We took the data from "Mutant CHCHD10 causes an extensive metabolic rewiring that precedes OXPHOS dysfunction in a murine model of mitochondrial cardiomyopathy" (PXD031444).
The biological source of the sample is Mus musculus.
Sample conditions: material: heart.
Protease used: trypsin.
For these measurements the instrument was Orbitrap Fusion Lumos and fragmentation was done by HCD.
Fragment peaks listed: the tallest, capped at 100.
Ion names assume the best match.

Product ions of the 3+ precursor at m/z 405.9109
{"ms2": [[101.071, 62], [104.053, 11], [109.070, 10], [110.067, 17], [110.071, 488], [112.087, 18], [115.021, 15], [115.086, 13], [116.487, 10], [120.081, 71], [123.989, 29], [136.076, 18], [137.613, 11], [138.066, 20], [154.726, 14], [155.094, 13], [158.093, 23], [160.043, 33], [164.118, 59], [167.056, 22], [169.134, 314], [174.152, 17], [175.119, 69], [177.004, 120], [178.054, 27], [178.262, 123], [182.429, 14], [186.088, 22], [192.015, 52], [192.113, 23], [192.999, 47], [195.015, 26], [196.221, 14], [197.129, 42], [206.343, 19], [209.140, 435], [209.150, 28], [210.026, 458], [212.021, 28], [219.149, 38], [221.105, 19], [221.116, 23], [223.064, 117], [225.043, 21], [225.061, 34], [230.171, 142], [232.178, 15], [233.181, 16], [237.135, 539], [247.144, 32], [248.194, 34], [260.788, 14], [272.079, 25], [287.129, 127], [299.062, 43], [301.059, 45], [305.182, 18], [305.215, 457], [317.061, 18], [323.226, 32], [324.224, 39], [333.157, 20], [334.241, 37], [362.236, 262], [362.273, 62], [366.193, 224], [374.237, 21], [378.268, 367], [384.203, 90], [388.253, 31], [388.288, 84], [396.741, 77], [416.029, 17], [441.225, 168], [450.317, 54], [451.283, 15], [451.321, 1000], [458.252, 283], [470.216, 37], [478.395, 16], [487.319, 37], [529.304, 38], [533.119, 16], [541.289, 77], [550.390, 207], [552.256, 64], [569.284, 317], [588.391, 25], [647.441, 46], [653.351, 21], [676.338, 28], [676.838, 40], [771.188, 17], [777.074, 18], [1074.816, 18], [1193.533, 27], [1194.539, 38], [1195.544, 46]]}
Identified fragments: y1 (451.321) | y2 (550.390) | y3 (647.441) | y3++ (324.224) | y4++ (388.253) | b2 (237.135) | b3 (384.203) | b4 (441.225) | b4++ (221.116) | b5 (569.284) | b2-H2O++ (110.067) | b3-H2O (366.193) | b5-NH3 (552.256) | a2 (209.140) | a5 (541.289) | GQ-CO internal (158.093) | PV-CO internal (169.134) | GQ internal (186.088) | PV internal (197.129) | VF-CO internal (219.149) | VF internal (247.144) | FGQ internal (333.157) | Q immonium (101.071) | H immonium (110.071) | F immonium (120.081) | intact tag (305.215)
Proposed sequence: HVFGQPVK[TMTpro] (confidence 99%)
Formula: C51[13C]7H91N13[15N]2O13 | Precursor error: +1.0 ppm | Cleavages seen: 6 of 7 | Species: Mus musculus | Order not shown by the fragments: H1-V2